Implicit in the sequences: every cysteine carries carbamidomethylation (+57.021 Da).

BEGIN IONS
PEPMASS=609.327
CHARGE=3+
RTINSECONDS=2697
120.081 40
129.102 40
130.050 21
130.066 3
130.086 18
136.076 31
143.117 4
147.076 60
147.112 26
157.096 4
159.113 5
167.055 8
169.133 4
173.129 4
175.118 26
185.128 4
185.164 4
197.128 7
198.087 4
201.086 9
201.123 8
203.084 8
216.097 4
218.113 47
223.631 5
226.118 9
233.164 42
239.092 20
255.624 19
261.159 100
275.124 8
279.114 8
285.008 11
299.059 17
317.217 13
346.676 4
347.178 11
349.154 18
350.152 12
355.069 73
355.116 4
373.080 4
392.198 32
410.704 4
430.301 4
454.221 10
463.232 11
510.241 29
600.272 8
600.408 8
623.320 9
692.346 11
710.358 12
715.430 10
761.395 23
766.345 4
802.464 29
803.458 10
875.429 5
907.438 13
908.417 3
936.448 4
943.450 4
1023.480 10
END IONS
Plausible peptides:
  RHTDISQSVSN[Deamidated]GLIGIK (firm, 99%)
Calculated monoisotopic mass: 1824.9694 Da; Explained intensity: 27%; Bond coverage: 10 of 16; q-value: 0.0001; Protein's organism: Mus musculus; Observed mass: 1824.959 Da; Order taken from the database: R1-D4, Q7-S8, G12-L13, G15-I16
Marked peaks: 129.102 -> y(1)-H2O | 130.086 -> y(1)-NH3 | 147.112 -> y(1) | 159.113 -> y(3)++ | 255.624 -> b(4)++ | 317.217 -> y(3) | 346.676 -> b(6)-H2O++ | 410.704 -> b(7)-H2O++ | 430.301 -> y(4) | 454.221 -> b(8)-H2O++ | 463.232 -> b(8)++ | 510.241 -> b(4) | 600.408 -> y(6) | 623.320 -> b(5) | 692.346 -> b(6)-H2O | 710.358 -> b(6) | 715.430 -> y(7) | 802.464 -> y(8) | 907.438 -> b(8)-H2O | 908.417 -> b(8)-NH3

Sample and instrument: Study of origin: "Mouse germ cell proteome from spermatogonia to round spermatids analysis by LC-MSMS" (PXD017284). The biological source of the sample is Mus musculus. Recorded for this sample: material: male germ cells; fraction: fraction 3. Digestion enzyme: trypsin. The instrument was Q Exactive HF, and the fragmentation method was HCD.